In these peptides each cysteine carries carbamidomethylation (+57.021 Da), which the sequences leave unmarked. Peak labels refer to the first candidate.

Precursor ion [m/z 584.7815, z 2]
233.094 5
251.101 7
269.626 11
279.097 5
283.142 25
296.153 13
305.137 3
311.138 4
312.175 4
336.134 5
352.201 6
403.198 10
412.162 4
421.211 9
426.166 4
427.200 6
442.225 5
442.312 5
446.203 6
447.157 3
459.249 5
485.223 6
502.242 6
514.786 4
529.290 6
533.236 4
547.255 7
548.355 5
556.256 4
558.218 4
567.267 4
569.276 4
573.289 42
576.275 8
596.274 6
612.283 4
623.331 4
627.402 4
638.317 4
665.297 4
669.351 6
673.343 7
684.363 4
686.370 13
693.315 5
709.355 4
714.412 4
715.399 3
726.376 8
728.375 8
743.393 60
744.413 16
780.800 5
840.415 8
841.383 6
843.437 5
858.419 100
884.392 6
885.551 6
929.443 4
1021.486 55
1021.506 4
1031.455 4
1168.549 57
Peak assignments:
y2+ 312.175
y3+ 459.249
y4+ 573.289
y5+ 686.370
y6+ 743.393
y7+ 858.419
y8+ 1021.486
b2+ 311.138
b3+ 426.166
b5+ 596.274
y3-NH3+ 442.225
y4-NH3+ 556.256
y5-NH3+ 669.351
y6-NH3+ 726.376
y7-H2O+ 840.415
y7-NH3+ 841.383
y8-H2O++ 502.242
a2+ 283.142
p-NH3++ 576.275
p+ 1168.549
internal YD-CO 251.101
internal YD 279.097
Call: FYDGLNFHR 99%
PTMs: none
Calculated monoisotopic mass: 1167.5461 Da
Cleavages seen: 7 of 8
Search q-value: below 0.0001
Taxon: Flavobacterium johnsoniae
Observed mass: 1167.548 Da

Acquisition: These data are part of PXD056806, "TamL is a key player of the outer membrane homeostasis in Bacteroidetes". Material from Flavobacterium johnsoniae was analysed. Recorded for this sample: medium: CYE medium. Cleavage enzyme: trypsin. Instrument used: timsTOF Pro.